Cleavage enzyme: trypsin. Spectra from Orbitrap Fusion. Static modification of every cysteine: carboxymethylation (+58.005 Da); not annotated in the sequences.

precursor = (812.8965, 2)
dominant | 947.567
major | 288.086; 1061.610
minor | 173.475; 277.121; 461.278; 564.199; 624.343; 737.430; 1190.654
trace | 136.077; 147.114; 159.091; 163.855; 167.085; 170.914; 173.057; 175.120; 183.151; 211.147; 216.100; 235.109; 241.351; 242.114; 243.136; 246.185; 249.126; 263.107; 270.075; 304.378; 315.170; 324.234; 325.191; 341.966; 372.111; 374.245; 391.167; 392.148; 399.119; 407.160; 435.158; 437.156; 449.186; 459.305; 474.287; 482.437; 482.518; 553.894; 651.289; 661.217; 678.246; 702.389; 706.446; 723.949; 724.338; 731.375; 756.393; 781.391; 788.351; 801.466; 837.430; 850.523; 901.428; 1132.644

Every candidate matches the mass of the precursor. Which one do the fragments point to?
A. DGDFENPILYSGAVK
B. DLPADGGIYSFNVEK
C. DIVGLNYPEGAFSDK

DGDFENPILYSGAVK, candidate A.

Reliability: 0.99
Fragment assignments: 136.077 immonium Y | 147.114 y1 | 173.057 b2 | 183.151 int. PI-CO | 211.147 int. PI | 216.100 int. SGA | 235.109 int. DF-CO | 246.185 y2 | 249.126 int. FE-CO | 263.107 int. DF | 270.075 b3-H2O | 277.121 int. FE | 288.086 b3 | 315.170 int. SGAV | 324.234 int. PIL | 325.191 int. NPI | 374.245 y4 | 391.167 int. FEN | 392.148 int. DFE | 407.160 a4 | 435.158 b4 | 461.278 y5 | 474.287 y9^2 | 564.199 b5 | 624.343 y6 | 661.217 b6-NH3 | 678.246 b6 | 737.430 y7 | 850.523 y8 | 947.567 y9 | 1061.610 y10 | 1190.654 y11